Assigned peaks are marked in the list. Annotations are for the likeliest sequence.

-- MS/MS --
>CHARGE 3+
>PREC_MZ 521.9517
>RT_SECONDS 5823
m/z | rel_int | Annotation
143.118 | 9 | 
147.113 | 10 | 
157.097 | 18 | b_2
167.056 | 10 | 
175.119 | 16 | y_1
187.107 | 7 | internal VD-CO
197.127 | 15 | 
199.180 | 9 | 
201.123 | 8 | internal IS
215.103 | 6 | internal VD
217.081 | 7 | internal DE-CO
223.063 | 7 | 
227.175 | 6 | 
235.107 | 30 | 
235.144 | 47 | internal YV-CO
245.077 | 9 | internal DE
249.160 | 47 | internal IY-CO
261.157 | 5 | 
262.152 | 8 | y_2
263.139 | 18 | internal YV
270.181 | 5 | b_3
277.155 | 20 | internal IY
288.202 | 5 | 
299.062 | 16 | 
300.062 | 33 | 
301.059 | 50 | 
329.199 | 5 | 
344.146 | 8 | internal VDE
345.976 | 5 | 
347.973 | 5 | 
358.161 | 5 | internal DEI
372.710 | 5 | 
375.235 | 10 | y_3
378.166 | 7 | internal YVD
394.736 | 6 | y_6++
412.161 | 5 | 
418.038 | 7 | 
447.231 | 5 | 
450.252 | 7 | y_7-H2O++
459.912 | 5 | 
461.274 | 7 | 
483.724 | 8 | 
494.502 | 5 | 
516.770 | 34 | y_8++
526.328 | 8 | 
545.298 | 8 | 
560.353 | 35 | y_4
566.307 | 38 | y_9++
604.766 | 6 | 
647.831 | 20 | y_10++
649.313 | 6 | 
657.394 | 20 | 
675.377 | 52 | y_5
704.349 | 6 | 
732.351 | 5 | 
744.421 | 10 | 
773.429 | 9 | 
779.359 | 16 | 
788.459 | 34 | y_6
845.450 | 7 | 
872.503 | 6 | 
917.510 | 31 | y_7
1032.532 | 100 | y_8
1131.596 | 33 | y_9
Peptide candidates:
- GVIYVDEIDK[Carbamidomethyl]ISR	90%
Mods: carbamidomethylation on K10
Calculated mass: 1562.8304 Da
Mass error: +1.8 ppm
Matched intensity: 63%
Bonds covered: 11 of 12
Order not shown by the fragments: G1-V2

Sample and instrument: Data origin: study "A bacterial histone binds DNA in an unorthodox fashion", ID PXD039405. Experimental condition: organism: Bdellovibrio bacteriovorus; material: cells; extract: whole cell extract; method: Q Exactive, HCD, 120 min gradient. Digestion: trypsin. Tandem mass spectra were obtained by HCD.